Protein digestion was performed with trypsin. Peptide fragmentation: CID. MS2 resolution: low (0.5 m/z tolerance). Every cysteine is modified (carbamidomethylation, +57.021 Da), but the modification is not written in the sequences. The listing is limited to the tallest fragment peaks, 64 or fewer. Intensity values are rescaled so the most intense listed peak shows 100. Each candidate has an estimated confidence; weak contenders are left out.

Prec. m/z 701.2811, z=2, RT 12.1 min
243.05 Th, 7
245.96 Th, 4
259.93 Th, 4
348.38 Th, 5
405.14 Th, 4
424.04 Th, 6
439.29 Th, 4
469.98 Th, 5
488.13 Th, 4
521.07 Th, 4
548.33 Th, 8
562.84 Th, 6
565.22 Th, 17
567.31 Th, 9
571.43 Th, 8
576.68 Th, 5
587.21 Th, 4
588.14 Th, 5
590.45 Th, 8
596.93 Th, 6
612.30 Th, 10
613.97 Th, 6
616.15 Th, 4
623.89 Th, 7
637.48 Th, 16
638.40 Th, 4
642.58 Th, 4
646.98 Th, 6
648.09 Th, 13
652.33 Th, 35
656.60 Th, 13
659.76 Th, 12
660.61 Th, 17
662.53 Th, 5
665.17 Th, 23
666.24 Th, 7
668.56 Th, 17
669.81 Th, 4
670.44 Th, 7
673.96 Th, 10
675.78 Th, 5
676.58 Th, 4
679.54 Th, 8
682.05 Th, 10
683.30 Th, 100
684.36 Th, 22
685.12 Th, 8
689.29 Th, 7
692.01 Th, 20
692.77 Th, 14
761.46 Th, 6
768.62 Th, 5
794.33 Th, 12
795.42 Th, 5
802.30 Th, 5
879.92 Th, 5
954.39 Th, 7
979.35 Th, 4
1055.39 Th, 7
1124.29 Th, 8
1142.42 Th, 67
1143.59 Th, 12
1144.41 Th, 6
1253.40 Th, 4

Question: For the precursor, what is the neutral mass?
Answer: The neutral mass is 1400.548 Da, from (m/z − 1.00728) × 2.

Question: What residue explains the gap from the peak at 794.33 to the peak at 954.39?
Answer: A gap of 160.06 fits cysteine (C) with carbamidomethylation, residue mass 160.03.

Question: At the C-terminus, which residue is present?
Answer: K, lysine.

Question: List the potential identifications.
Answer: MQSTCTQCGGSGK
How sure: 99%

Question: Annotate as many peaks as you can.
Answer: 1142.42 y11; 565.22 y6; 1143.59 y11 isotope; 794.33 y8; 548.33 y6-NH3; 1124.29 y11-H2O; 243.05 b2-NH3; 954.39 y9; 1055.39 y10; 795.42 y8 isotope; 405.14 y5; 979.35 b8-H2O; 1253.40 y12-NH3; 259.93 b2

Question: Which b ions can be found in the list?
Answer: b2.